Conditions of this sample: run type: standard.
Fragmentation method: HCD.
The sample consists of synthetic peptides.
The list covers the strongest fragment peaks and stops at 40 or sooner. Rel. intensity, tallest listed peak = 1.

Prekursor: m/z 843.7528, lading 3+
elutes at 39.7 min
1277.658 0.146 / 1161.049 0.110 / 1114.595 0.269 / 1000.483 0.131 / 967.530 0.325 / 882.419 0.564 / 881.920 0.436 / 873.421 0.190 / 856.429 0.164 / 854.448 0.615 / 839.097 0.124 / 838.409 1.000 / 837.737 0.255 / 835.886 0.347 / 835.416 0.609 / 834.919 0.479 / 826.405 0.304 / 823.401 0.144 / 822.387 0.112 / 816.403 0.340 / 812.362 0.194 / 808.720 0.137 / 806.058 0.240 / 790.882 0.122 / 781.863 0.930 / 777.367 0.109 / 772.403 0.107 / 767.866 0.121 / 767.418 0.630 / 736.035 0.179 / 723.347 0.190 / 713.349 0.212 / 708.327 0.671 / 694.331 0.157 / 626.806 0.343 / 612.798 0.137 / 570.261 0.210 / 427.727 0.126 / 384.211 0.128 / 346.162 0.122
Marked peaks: 384.211 is y7++ | 427.727 is y8++ | 570.261 is b9++ | 626.806 is b10++ | 708.327 is b11++ | 767.418 is y7 | 781.863 is b12++ | 806.058 is y20+++ | 837.737 is prec-H2O+++ | 838.409 is b13++ | 854.448 is y8 | 873.421 is b14-NH3++ | 881.920 is b14++ | 882.419 is b14++ isotope | 967.530 is y9 | 1000.483 is b17-H2O++ | 1114.595 is y10 | 1277.658 is y11
Best match: IPDTRVHC(+57.02)C(+57.02)LYFISPTGHSLR
Confidence: 90%
Modifications: carbamidomethylation on C8 and carbamidomethylation on C9 | Calculated monoisotopic mass: 2528.2417 Da | Precursor error: -2.0 ppm | Bonds covered: 7 of 20 | Neutral mass: 2528.237 Da | Order not fixed by the main ion series: P2-C9, P15-R21